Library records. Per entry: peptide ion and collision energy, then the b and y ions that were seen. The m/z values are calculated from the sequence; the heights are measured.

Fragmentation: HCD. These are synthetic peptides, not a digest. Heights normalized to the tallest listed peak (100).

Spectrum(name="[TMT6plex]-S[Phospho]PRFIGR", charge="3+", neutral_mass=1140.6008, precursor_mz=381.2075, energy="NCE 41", peaks=[(173.116, 1, "y3²⁺"), (175.119, 82, "y1"), (232.140, 73, "y2"), (324.701, 13, "y5²⁺"), (325.665, 11, "b3²⁺"), (345.224, 73, "y3"), (373.227, 100, "y6²⁺"), (397.169, 25, "b1"), (492.293, 95, "y4")])

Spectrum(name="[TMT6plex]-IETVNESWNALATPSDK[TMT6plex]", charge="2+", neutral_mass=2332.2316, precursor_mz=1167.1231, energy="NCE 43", peaks=[(343.254, 49, "b1"), (376.276, 100, "y1"), (472.297, 84, "b2"), (491.303, 14, "y2"), (573.345, 65, "b3"), (578.335, 9, "y3"), (672.413, 33, "b4"), (675.387, 85, "y4"), (776.435, 18, "y5"), (786.456, 29, "b5"), (847.472, 13, "y6"), (915.498, 28, "b6"), (960.556, 5, "y7"), (1002.531, 21, "b7"), (1031.593, 3, "y8"), (1145.636, 2, "y9"), (1188.610, 3, "b8"), (1302.653, 9, "b9"), (1373.690, 6, "b10"), (1486.774, 2, "b11")])

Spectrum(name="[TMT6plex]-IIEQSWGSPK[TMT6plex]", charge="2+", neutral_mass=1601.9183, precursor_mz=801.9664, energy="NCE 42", peaks=[(343.254, 97, "b1"), (376.276, 51, "y1"), (456.338, 38, "b2"), (473.328, 100, "y2"), (560.361, 15, "y3"), (585.381, 41, "b3"), (617.382, 30, "y4"), (713.440, 25, "b4"), (800.472, 18, "b5"), (803.461, 12, "y5"), (890.493, 9, "y6"), (1043.572, 9, "b7"), (1130.604, 5, "b8")])

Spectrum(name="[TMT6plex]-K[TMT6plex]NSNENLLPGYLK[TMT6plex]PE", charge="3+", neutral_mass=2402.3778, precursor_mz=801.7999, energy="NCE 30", peaks=[(245.113, 10, "y2"), (394.755, 10, "b3²⁺"), (451.777, 2, "b4²⁺"), (516.298, 9, "b5²⁺"), (516.800, 23, "y7²⁺"), (573.319, 46, "b6²⁺"), (602.371, 7, "y3"), (629.861, 100, "b7²⁺"), (686.403, 93, "b8²⁺"), (686.906, 41, "y10²⁺"), (715.455, 4, "y4"), (763.441, 2, "b10²⁺"), (788.503, 17, "b3"), (844.972, 1, "b11²⁺"), (878.518, 1, "y5"), (935.540, 3, "y6"), (1031.589, 2, "b5"), (1032.593, 30, "y7"), (1145.677, 3, "y8"), (1258.716, 2, "b7"), (1371.800, 2, "b8"), (1372.804, 1, "y10")])

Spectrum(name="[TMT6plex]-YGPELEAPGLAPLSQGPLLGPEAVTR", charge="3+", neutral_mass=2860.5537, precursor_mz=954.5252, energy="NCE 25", peaks=[(175.119, 3, "y1"), (276.167, 7, "y2"), (375.235, 3, "y3"), (446.272, 3, "y4"), (526.809, 14, "y10²⁺"), (555.319, 10, "y11²⁺"), (672.367, 14, "y6"), (676.350, 7, "b4"), (729.389, 83, "y7"), (767.933, 79, "y15²⁺"), (789.434, 10, "b5"), (803.452, 10, "y16²⁺"), (842.473, 17, "y8"), (918.477, 28, "b6"), (937.031, 21, "y19²⁺"), (989.514, 97, "b7"), (1052.610, 38, "y10"), (1109.631, 48, "y11"), (1143.588, 21, "b9"), (1237.690, 17, "y12"), (1256.672, 28, "b10"), (1324.722, 17, "y13"), (1327.710, 100, "b11"), (1534.859, 48, "y15"), (1537.846, 7, "b13"), (1605.896, 7, "y16"), (1752.937, 3, "b15"), (1809.958, 3, "b16")])

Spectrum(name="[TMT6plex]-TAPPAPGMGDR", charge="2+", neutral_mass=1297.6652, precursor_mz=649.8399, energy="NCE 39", peaks=[(175.119, 67, "y1"), (290.146, 2, "y2"), (316.645, 3, "y6²⁺"), (331.218, 76, "b1"), (347.167, 3, "y3"), (400.690, 3, "y8²⁺"), (402.255, 100, "b2"), (449.216, 17, "y9²⁺"), (478.208, 3, "y4"), (499.308, 9, "b3"), (535.229, 2, "y5"), (596.361, 8, "b4"), (632.282, 25, "y6"), (667.398, 35, "b5"), (703.319, 6, "y7"), (800.372, 24, "y8"), (821.472, 6, "b7"), (897.425, 68, "y9"), (952.512, 1, "b8"), (968.462, 23, "y10"), (1124.561, 8, "b10")])

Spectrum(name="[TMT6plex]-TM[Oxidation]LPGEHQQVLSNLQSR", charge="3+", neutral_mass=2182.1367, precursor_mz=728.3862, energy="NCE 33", peaks=[(175.119, 21, "y1"), (262.151, 12, "y2"), (331.218, 7, "b1"), (390.210, 7, "y3"), (478.253, 10, "b2"), (503.294, 10, "y4"), (506.260, 43, "b7²⁺"), (570.289, 57, "b8²⁺"), (591.337, 26, "b3"), (617.337, 19, "y5"), (634.319, 67, "b9²⁺"), (655.352, 26, "y11²⁺"), (683.853, 26, "b10²⁺"), (704.369, 69, "y6"), (719.873, 7, "y12²⁺"), (740.395, 12, "b11²⁺"), (745.412, 12, "b5"), (783.911, 5, "b12²⁺"), (796.911, 19, "y14²⁺"), (817.453, 100, "y7"), (840.932, 10, "b13²⁺"), (874.454, 60, "b6"), (897.474, 7, "b14²⁺"), (916.521, 71, "y8"), (1005.020, 5, "b16²⁺"), (1011.513, 19, "b7"), (1044.580, 88, "y9"), (1139.572, 5, "b8"), (1172.638, 43, "y10"), (1309.697, 5, "y11"), (1592.814, 2, "y14")])

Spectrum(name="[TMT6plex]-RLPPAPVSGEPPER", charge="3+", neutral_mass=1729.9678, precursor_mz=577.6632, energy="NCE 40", peaks=[(175.119, 53, "y1"), (193.639, 11, "b1²⁺"), (249.637, 6, "y4²⁺"), (250.181, 3, "b2²⁺"), (298.708, 24, "b3²⁺"), (304.162, 2, "y2"), (347.234, 35, "b4²⁺"), (382.753, 24, "b5²⁺"), (386.271, 17, "b1"), (401.214, 9, "y3"), (431.279, 31, "b6²⁺"), (480.813, 12, "b7²⁺"), (484.246, 2, "y9²⁺"), (498.267, 100, "y4"), (499.355, 7, "b2"), (524.329, 10, "b8²⁺"), (552.840, 16, "b9²⁺"), (616.817, 3, "y12²⁺"), (617.361, 27, "b10²⁺"), (627.310, 2, "y5"), (665.888, 3, "b11²⁺"), (684.331, 12, "y6"), (693.461, 4, "b4"), (764.498, 26, "b5"), (771.363, 55, "y7"), (778.935, 4, "b13²⁺"), (870.432, 21, "y8"), (967.484, 28, "y9"), (1038.521, 8, "y10"), (1104.673, 2, "b9"), (1135.574, 5, "y11"), (1232.627, 4, "y12"), (1233.715, 5, "b10"), (1345.711, 1, "y13")])

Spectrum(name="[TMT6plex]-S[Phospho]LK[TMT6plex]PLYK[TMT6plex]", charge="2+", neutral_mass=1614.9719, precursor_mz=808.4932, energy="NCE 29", peaks=[(376.276, 24, "y1"), (397.169, 12, "b1"), (539.339, 14, "y2"), (553.871, 10, "y5²⁺"), (610.413, 40, "y6²⁺"), (620.859, 3, "b6²⁺"), (749.476, 100, "y4"), (867.510, 22, "b3"), (1106.734, 9, "y5"), (1219.818, 10, "y6")])

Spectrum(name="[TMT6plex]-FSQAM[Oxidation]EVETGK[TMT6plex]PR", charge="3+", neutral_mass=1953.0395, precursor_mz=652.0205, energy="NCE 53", peaks=[(175.119, 46, "y1"), (272.172, 58, "y2"), (343.729, 22, "y4²⁺"), (377.239, 91, "b1"), (394.253, 17, "y5²⁺"), (464.271, 82, "b2"), (508.309, 8, "y7²⁺"), (572.830, 2, "y8²⁺"), (592.329, 100, "b3"), (646.348, 5, "y9²⁺"), (663.366, 55, "b4"), (686.451, 11, "y4"), (787.499, 15, "y5"), (916.541, 8, "y6"), (1015.610, 4, "y7"), (1144.652, 3, "y8")])